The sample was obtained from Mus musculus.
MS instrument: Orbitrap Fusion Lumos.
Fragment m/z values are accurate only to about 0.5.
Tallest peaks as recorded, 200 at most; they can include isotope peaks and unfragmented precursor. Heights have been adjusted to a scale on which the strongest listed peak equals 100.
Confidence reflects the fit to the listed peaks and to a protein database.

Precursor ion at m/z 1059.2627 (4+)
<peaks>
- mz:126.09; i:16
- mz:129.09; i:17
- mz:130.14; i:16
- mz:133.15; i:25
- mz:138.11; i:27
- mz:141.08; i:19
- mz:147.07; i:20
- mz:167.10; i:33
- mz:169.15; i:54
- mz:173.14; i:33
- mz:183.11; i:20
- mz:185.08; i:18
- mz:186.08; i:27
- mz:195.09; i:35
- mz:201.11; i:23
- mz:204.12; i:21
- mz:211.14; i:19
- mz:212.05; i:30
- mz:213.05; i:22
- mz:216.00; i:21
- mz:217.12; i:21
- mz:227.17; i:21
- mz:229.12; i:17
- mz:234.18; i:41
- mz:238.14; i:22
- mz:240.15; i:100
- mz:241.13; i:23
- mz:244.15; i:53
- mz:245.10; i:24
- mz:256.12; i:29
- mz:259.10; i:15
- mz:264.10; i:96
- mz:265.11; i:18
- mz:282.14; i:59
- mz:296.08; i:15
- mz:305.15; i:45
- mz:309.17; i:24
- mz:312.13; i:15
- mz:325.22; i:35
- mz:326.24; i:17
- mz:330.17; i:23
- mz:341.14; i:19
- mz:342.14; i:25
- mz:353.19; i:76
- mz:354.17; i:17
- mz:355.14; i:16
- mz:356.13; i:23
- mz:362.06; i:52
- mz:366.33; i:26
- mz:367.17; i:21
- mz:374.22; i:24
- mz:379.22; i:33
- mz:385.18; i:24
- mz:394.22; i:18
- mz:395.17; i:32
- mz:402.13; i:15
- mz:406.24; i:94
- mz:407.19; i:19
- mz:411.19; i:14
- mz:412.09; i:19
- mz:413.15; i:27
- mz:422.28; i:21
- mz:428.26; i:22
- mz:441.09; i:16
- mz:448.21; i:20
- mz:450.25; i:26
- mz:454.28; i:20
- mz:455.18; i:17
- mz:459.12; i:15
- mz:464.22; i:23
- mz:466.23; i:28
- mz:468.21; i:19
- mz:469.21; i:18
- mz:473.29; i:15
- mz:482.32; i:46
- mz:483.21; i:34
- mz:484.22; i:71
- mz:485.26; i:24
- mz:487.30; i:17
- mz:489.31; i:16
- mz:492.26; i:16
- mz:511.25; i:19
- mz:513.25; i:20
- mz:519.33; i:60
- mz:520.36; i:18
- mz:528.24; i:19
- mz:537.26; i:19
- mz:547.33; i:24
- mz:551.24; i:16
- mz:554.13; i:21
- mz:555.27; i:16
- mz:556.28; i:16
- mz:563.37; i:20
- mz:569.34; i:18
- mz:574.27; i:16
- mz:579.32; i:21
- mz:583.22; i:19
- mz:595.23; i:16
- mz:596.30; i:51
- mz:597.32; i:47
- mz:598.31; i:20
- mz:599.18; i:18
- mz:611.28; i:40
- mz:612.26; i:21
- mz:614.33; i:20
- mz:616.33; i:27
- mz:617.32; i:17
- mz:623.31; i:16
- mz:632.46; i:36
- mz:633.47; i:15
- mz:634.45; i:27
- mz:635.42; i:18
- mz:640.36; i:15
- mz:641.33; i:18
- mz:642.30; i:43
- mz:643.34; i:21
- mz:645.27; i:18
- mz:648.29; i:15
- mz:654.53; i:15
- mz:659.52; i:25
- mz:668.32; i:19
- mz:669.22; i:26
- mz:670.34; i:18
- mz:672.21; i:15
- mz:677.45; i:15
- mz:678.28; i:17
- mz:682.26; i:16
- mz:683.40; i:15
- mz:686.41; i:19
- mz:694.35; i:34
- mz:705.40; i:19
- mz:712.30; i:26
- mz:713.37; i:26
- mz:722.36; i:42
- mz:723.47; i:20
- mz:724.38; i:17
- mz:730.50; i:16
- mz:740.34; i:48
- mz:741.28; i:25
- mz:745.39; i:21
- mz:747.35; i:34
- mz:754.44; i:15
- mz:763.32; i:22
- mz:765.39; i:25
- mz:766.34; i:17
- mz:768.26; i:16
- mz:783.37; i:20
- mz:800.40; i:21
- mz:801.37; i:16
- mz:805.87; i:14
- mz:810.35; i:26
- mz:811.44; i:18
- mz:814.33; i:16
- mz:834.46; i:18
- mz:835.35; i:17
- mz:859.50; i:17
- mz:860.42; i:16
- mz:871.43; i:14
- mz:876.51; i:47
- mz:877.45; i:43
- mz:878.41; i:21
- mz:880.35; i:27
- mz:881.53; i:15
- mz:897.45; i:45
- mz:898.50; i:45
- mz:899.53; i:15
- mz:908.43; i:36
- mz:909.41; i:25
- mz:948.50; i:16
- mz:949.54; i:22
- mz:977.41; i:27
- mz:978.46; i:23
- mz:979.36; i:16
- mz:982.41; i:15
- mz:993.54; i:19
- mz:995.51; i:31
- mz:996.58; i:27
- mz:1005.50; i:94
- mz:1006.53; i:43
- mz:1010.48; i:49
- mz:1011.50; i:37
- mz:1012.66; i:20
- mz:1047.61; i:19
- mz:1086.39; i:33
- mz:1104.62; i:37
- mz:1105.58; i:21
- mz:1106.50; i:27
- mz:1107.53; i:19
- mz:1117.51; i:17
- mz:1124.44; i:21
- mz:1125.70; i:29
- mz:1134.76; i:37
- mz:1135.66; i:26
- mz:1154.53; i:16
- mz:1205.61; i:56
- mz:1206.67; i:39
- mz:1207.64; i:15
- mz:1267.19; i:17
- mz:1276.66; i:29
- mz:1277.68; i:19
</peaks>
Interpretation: no confident match